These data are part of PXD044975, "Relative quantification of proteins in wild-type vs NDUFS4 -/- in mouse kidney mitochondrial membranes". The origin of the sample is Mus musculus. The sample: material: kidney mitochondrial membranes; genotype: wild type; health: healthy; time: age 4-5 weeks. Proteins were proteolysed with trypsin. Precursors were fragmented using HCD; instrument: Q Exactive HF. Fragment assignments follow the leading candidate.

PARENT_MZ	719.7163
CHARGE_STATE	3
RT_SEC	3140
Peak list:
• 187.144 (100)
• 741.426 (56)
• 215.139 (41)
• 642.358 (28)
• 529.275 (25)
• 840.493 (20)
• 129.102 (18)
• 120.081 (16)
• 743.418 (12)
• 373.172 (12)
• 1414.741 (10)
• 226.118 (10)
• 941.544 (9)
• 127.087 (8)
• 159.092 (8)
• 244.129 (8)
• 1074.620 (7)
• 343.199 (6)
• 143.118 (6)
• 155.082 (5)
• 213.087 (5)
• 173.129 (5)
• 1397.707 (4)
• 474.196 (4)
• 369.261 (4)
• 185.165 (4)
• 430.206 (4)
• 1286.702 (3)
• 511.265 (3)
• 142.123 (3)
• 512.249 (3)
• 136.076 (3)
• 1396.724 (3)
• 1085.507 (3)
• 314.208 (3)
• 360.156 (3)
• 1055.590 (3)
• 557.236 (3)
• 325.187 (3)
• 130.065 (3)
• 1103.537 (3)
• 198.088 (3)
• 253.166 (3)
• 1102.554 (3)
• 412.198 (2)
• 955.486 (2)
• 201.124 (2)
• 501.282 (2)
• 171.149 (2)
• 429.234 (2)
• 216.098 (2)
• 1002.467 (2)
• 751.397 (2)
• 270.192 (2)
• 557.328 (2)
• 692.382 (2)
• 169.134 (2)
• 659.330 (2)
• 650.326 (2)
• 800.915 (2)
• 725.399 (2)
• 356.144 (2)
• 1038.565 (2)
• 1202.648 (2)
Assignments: [(120.081, "Imm-F"), (159.092, "Imm-W"), (173.129, "int TV-CO"), (187.144, "a2"), (198.088, "int NT-H2O"), (201.124, "int TV"), (213.087, "int PD"), (215.139, "b2"), (216.098, "int NT"), (226.118, "int PQ"), (244.129, "int DK"), (270.192, "int IR"), (314.208, "b3"), (343.199, "int VDK"), (356.144, "y3-NH3"), (360.156, "int PDF"), (369.261, "int VIR"), (373.172, "y3"), (429.234, "b4"), (430.206, "int DKW"), (474.196, "int PDFN"), (511.265, "y4-H2O"), (512.249, "y4-NH3"), (529.275, "y4"), (557.328, "b5"), (642.358, "y5"), (650.326, "b11-H2O++"), (659.330, "b11++"), (725.399, "b6-H2O"), (741.426, "y6"), (743.418, "b6"), (800.915, "y13++"), (840.493, "y7"), (941.544, "y8"), (955.486, "b8"), (1038.565, "y9-NH3"), (1055.590, "y9"), (1102.554, "b9"), (1202.648, "y10"), (1396.724, "y12-H2O"), (1397.707, "y12-NH3"), (1414.741, "y12")]
Proposed peptides:
1) TLVDKWPDFNTVVIRPQE 99%
Explained intensity: 83%
Cleavages seen: 13 of 17
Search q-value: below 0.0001
Source protein: Glycine N-acyltransferase-like protein Keg1 (Keg1, Q9DCY0)
Residues: 44-61
Measured neutral mass: 2156.127 Da
Cleavage: one end was not made by the enzyme